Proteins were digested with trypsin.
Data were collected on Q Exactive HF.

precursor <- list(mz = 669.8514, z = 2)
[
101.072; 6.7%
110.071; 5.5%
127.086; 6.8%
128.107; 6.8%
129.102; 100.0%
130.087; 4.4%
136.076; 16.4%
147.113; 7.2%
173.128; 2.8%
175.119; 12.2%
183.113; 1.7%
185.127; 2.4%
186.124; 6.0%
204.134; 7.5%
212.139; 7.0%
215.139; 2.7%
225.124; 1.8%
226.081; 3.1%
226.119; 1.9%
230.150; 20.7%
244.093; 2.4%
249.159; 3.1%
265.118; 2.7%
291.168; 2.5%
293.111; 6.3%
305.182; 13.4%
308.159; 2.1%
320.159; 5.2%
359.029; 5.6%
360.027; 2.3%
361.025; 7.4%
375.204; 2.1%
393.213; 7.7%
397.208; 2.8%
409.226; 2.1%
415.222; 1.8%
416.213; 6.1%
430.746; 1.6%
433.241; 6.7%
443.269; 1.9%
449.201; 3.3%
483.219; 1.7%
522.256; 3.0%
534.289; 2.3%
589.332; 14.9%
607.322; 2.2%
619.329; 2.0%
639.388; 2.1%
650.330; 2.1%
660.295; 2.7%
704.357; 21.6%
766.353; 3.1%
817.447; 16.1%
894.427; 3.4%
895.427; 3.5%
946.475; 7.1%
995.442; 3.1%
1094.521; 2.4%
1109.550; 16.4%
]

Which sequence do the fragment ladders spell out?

The precursor is at m/z 669.8514, its charge is 2+, and its neutral mass is 1337.688 Da.

y ladder as read from the C-terminus, with water plus a proton (19.018) as the base:
y1 147.113: +128.095 = K
y2 204.134: +57.021 = G
y3 305.182: +101.048 = T
y4 433.241: +128.059 = Q
y(n) 589.332: +156.091 = a gap (could be R, or G + V, in either order)
y(n) 704.357: +115.025 = a mass that would fit D
y(n) 817.447: +113.090 = L/I
y(n) 946.475: +129.028 = E
y(n) 1109.550: +163.075 = Y
Step from the final y ion to the whole peptide (MH+): 229.15 = a gap (could be K + T, in either order)

b fragments, read from the N-terminus, starting with one proton (1.007):
b2 230.150: +229.143 = a gap (could be K + T, in either order)
b3 393.213: +163.063 = Y
b4 522.256: +129.043 = E

Reading, N- to C-terminus: [229.143]YEL[115.025][156.091]QTGK (unresolved stretches are given as masses). Any L could be I.

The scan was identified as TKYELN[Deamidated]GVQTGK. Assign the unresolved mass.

229.143 Da is TK, whose residues add up to 229.143.
115.025 Da is N[Deamidated], whose residues add up to 115.027.
156.091 Da is GV, whose residues add up to 156.090.
Its calculated mass is 1337.683 Da, and the precursor gives 1337.688.

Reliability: confident, 99%
Explained peaks:
imm(Q)	101.072
y1-18	129.102
y1-17	130.087
imm(Y)	136.076
y1	147.113
y2-18	186.124
y2	204.134
b2-18	212.139
b2	230.150
YE-28 internal	265.118
YE internal	293.111
y3	305.182
b3-18	375.204
b3	393.213
y8^2	409.226
y4-17	416.213
y4	433.241
b4	522.256
KYEL internal	534.289
y6	589.332
y11^2	619.329
y7	704.357
y8	817.447
y9	946.475
y10	1109.550